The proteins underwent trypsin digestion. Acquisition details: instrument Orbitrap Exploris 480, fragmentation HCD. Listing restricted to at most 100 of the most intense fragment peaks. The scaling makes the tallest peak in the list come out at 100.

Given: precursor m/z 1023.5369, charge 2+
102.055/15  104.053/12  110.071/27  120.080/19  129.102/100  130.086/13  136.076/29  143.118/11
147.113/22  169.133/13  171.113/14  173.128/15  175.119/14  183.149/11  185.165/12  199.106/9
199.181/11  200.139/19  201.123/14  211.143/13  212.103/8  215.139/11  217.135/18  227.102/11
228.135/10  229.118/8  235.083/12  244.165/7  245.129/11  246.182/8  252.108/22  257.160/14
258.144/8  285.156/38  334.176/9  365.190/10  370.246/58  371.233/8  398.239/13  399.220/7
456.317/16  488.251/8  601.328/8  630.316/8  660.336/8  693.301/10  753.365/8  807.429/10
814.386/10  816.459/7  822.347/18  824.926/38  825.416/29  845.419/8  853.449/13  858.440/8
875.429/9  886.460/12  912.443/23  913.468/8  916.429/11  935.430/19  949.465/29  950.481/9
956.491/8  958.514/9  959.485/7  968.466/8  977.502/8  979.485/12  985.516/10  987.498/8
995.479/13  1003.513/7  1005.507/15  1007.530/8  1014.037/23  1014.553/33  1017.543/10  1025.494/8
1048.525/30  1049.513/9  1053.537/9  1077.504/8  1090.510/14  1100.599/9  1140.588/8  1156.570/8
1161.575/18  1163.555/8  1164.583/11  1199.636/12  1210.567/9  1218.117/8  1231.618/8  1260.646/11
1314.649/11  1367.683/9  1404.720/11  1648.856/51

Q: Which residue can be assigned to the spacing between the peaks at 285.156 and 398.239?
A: The difference is 113.083, which corresponds to leucine or isoleucine (L/I), residue mass 113.084.

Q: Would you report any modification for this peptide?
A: No reportable modification.

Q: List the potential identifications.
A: LGGGIPFGSVILIEGEESSGK 90%

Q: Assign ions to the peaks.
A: {"imm(E)": 102.055, "imm(F)": 120.080, "y1-H2O": 129.102, "y1-NH3": 130.086, "a2": 143.118, "y1": 147.113, "b2": 171.113, "a3": 200.139, "b3": 228.135, "a4": 257.160, "b4": 285.156, "a5": 370.246, "b5": 398.239, "PFGSV internal": 488.251, "y7": 693.301, "y8": 822.347, "y16^2": 824.926, "y9": 935.430, "y10": 1048.525, "y14": 1404.720, "y16": 1648.856}

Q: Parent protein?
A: Flagella accessory protein H (flaH, Q6LWN5, Methanococcus maripaludis), residues 17 to 37.

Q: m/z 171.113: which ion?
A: Ion b2 is the peak at m/z 171.113: the first 2 residues (LG), charge 1+.

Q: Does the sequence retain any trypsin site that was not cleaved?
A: Missed sites: 0.